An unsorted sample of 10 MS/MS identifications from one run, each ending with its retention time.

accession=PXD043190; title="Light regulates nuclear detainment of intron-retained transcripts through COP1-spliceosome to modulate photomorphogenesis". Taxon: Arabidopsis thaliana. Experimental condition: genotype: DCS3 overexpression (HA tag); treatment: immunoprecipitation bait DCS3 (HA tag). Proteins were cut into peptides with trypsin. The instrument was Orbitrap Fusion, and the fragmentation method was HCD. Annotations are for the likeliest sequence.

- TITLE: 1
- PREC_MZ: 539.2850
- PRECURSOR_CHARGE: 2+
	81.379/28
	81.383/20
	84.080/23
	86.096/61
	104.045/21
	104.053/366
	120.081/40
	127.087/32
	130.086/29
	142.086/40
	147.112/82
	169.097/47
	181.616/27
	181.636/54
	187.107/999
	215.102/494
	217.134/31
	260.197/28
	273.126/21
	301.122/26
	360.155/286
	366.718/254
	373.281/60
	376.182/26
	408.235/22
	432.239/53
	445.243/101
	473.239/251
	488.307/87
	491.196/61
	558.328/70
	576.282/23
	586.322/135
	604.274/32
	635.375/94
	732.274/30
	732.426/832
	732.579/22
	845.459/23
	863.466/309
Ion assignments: y1 +K = 147.112 | y2 +L = 260.197 | y3 +L = 373.281 | y4 +D = 488.307 | y5 +F = 635.375 | y6 +P = 732.426 | y6++ = 366.718 | y7 +M = 863.466 | y7++ = 432.239 | b2 +DV = 215.102 | y1-NH3 = 130.086 | y7-H2O = 845.459 | a2 = 187.107 | int PFD = 360.155 | int PFDL = 473.239 | int MPFD = 491.196 | int PFDLL = 586.322 | immonium K-NH3 = 84.080 | immonium L/I = 86.096 | immonium M = 104.053 | immonium F = 120.081
Best hit: DVMPFDLLK
Assignment confidence: firm, 99%
RT (min): 105.7

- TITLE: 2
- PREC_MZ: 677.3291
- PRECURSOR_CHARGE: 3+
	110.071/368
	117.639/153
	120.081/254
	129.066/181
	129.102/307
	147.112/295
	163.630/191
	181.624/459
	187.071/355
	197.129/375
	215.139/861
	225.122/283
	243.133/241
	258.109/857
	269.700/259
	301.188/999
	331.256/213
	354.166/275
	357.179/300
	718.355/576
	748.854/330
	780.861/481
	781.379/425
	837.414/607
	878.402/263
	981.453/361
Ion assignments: y1 +K = 147.112 | y3 +PG = 301.188 | y7 = 837.414 | y9 +GS = 981.453 | y14++ = 780.861 | b2 +AD = 187.071 | b3 +A = 258.109 | b4 +V = 357.179 | b14++ = 718.355 | y1-H2O = 129.102 | int LE-CO = 215.139 | int LE-H2O = 225.122 | int LE = 243.133 | immonium H = 110.071 | immonium F = 120.081
Best hit: ADAVLHFGTHGSLEFM(ox)PGK
Assignment confidence: firm, 99%
RT (min): 73.4

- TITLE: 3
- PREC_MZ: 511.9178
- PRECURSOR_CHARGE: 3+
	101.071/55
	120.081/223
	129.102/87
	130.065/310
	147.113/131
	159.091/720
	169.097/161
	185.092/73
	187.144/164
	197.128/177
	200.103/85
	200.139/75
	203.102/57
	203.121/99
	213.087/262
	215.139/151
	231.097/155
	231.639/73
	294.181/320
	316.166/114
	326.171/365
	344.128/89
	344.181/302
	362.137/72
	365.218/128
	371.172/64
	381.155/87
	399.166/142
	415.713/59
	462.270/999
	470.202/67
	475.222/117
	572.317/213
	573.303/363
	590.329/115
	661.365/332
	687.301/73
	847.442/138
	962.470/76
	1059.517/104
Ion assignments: y1 +K = 147.113 | y2 +F = 294.181 | y3 +A = 365.218 | y4 +P = 462.270 | y4++ = 231.639 | y5 +Q = 590.329 | y6 +A = 661.365 | y7 +W = 847.442 | y8 +D = 962.470 | y9 +P = 1059.517 | b2 +IT = 215.139 | b3 +E = 344.181 | b4 +M = 475.222 | b6 +PD = 687.301 | y1-H2O = 129.102 | y5-NH3 = 573.303 | y7-NH3++ = 415.713 | b2-H2O = 197.128 | b3-H2O = 326.171 | a2 = 187.144 | int PA = 169.097 | int PD-CO = 185.092 | int AQ = 200.103 | int TE-CO = 203.102 | int PD = 213.087 | int TE = 231.097 | int PAF = 316.166 | int MPD = 344.128 | int TEM = 362.137 | int PDW = 399.166 | int PDWA = 470.202 | immonium Q = 101.071 | immonium F = 120.081 | immonium W = 159.091
Best hit: ITEMPDWAQPAFK
Assignment confidence: firm, 99%
RT (min): 89.2

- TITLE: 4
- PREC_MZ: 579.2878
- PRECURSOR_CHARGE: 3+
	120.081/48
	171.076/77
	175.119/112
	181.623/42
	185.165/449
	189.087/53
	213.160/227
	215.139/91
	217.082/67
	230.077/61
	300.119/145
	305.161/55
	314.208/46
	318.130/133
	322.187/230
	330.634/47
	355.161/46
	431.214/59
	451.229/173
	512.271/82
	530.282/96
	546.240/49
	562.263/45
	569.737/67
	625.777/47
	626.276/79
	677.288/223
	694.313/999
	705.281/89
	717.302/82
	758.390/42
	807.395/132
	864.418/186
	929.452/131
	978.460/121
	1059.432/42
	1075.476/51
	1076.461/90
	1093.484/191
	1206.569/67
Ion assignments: y1 +R = 175.119 | y2 +F = 322.187 | y3 +E = 451.229 | y5 +NE = 694.313 | y6 +L = 807.395 | y7 +G = 864.418 | y8 +N = 978.460 | y9 +D = 1093.484 | y10 +I = 1206.569 | b2 +IV = 213.160 | b3 +T = 314.208 | b5 +SE = 530.282 | b7 +ID = 758.390 | b9 +NG = 929.452 | y2-NH3 = 305.161 | y4-H2O = 562.263 | y5-NH3 = 677.288 | y9-H2O = 1075.476 | y9-NH3 = 1076.461 | b5-H2O = 512.271 | a2 = 185.165 | int TS-H2O = 171.076 | int TS = 189.087 | int SE = 217.082 | int DN = 230.077 | int TSE-H2O = 300.119 | int TSE = 318.130 | int TSEI = 431.214 | immonium F = 120.081
Best hit: IVTSEIDNGLNEEFR
Assignment confidence: firm, 99%
RT (min): 79.3

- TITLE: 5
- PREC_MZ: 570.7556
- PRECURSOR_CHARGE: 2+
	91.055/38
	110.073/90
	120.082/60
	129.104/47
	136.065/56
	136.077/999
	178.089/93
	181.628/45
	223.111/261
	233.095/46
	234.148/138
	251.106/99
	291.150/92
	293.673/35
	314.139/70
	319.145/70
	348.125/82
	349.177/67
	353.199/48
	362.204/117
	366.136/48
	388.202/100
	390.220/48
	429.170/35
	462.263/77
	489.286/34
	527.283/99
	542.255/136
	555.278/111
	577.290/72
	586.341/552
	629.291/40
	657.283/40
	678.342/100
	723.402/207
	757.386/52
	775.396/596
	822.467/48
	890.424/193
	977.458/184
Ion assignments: y2 +SK = 234.148 | y3 +D = 349.177 | y4 +L = 462.263 | y5 +D = 577.290 | y6 +T = 678.342 | y7 +P = 775.396 | y7++ = 388.202 | y8 +D = 890.424 | y9 +S = 977.458 | b2 +YS = 251.106 | b3 +D = 366.136 | y1-H2O = 129.104 | y7-H2O = 757.386 | b2-H2O = 233.095 | b3-H2O = 348.125 | a2 = 223.111 | int DPT = 314.139 | int DPTD = 429.170 | int PTDLD = 542.255 | int PTDLDS = 629.291 | immonium Y = 136.077
Best hit: YSDPTDLDSK
Assignment confidence: firm, 99%
RT (min): 31.3

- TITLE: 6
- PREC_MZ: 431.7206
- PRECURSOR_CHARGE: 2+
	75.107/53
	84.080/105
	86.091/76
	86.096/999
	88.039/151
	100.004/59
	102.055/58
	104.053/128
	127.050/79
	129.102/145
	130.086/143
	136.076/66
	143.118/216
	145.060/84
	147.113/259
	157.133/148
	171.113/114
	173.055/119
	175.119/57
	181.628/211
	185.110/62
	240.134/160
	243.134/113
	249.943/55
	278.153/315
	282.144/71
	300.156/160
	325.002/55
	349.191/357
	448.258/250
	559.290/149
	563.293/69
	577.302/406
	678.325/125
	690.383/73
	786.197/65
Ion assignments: y1 +K = 147.113 | y2 +M = 278.153 | y3 +A = 349.191 | y4 +V = 448.258 | y5 +E = 577.302 | y6 +L = 690.383 | b2 +DG = 173.055 | y1-H2O = 129.102 | y1-NH3 = 130.086 | y5-H2O = 559.290 | a1 = 88.039 | a2 = 145.060 | int GL-CO = 143.118 | int GL = 171.113 | int LE = 243.134 | int GLE-H2O = 282.144 | int GLE = 300.156 | immonium K-NH3 = 84.080 | immonium L/I = 86.096 | immonium E = 102.055 | immonium M = 104.053
Best hit: DGLEVAMK
Assignment confidence: firm, 99%
RT (min): 43.5

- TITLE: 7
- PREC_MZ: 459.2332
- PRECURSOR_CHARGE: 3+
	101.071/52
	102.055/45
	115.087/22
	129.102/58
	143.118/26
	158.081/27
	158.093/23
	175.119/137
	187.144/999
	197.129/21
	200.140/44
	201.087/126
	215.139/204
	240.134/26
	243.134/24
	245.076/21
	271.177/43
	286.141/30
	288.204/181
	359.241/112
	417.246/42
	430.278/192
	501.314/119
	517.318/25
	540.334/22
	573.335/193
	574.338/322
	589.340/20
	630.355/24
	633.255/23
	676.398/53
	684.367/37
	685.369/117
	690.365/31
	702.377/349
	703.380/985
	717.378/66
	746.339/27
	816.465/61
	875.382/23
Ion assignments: y1 +R = 175.119 | y2 +L = 288.204 | y3 +A = 359.241 | y4 +A = 430.278 | y5 +A = 501.314 | y6 +E = 630.355 | b6 = 746.339 | b7 +E = 875.382 | y1-NH3 = 158.093 | y2-NH3 = 271.177 | immonium E = 102.055
Best hit: LKEMEDEAAALR
Assignment confidence: firm, 98%
RT (min): 43.2

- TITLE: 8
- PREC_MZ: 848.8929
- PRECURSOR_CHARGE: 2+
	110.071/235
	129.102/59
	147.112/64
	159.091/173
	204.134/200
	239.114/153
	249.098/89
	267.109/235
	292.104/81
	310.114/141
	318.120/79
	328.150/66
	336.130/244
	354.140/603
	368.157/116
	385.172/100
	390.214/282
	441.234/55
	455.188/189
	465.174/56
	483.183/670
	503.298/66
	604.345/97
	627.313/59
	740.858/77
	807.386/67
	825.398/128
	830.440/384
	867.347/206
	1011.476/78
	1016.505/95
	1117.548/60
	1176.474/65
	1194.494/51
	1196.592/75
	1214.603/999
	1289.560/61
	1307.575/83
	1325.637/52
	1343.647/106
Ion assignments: y1 +K = 147.112 | y2 +G = 204.134 | y3 +W = 390.214 | y4 +L = 503.298 | y5 +T = 604.345 | y7 +PE = 830.440 | y9 +GE = 1016.505 | y10 +T = 1117.548 | y11 +P = 1214.603 | y12 +E = 1343.647 | y13++ +H = 740.858 | b3 +DTH = 354.140 | b4 +E = 483.183 | b8 = 867.347 | b11 +PET = 1194.494 | b12 +L = 1307.575 | y1-H2O = 129.102 | y11-H2O = 1196.592 | y12-H2O = 1325.637 | b3-H2O = 336.130 | b4-H2O = 465.174 | b11-H2O = 1176.474 | b12-H2O = 1289.560 | a4 = 455.188 | int TH = 239.114 | int HE-H2O = 249.098 | int HE = 267.109 | int EPT = 328.150 | int THE = 368.157 | int EPTG = 385.172 | int PETL = 441.234 | int PETLW = 627.313 | immonium H = 110.071 | immonium W = 159.091
Best hit: DTHEPTGEPETLWGK
Assignment confidence: firm, 99%
RT (min): 55.5

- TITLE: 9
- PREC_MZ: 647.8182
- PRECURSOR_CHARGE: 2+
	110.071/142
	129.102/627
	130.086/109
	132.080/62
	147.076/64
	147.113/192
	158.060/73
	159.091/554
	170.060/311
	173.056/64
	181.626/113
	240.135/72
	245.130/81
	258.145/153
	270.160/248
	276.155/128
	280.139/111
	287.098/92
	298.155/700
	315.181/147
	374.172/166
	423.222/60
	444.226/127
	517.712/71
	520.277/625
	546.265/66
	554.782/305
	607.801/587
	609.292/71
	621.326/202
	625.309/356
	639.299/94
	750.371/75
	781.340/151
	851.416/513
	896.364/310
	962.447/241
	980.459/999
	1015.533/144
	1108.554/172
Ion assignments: y1 +K = 147.113 | y2 +E = 276.155 | y3 +F = 423.222 | y4 +P = 520.277 | y5 +T = 621.326 | y6 +E = 750.371 | y7 +T = 851.416 | y8 +E = 980.459 | y9 +K = 1108.554 | y9++ = 554.782 | b2 +WK = 315.181 | b3 +E = 444.226 | y1-H2O = 129.102 | y1-NH3 = 130.086 | y2-H2O = 258.145 | y8-H2O = 962.447 | y9-NH3++ = 546.265 | b2-NH3 = 298.155 | p-NH3++ = 639.299 | int PF = 245.130 | int PFE = 374.172 | immonium W = 159.091
Best hit: WKETETPFEK
Assignment confidence: firm, 99%
RT (min): 40.0

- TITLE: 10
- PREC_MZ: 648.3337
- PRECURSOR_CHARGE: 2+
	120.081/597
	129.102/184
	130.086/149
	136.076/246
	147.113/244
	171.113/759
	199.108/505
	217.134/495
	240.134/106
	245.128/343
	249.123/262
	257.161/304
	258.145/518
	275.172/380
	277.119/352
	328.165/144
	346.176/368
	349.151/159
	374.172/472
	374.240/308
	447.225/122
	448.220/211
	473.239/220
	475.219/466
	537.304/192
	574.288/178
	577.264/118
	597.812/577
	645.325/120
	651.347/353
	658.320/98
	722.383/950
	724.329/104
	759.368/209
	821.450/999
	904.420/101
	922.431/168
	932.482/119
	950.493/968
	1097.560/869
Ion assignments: y1 +K = 147.113 | y2 +Q = 275.172 | y3 +V = 374.240 | y4 +Y = 537.304 | y5 +N = 651.347 | y6 +A = 722.383 | y7 +V = 821.450 | y8 +E = 950.493 | y9 +F = 1097.560 | y10++ +P = 597.812 | b2 +TP = 199.108 | b3 +F = 346.176 | b4 +E = 475.219 | b5 +V = 574.288 | b6 +A = 645.325 | b7 +N = 759.368 | b8 +Y = 922.431 | y1-H2O = 129.102 | y1-NH3 = 130.086 | y2-H2O = 257.161 | y2-NH3 = 258.145 | y8-H2O = 932.482 | b3-H2O = 328.165 | b8-H2O = 904.420 | a2 = 171.113 | a4 = 447.225 | int PF-CO = 217.134 | int PF = 245.128 | int FE-CO = 249.123 | int FE = 277.119 | int ANY = 349.151 | int PFE = 374.172 | int VANY = 448.220 | int PFEV = 473.239 | int PFEVAN = 658.320 | immonium F = 120.081 | immonium Y = 136.076
Best hit: TPFEVANYVQK
Assignment confidence: firm, 99%
RT (min): 66.8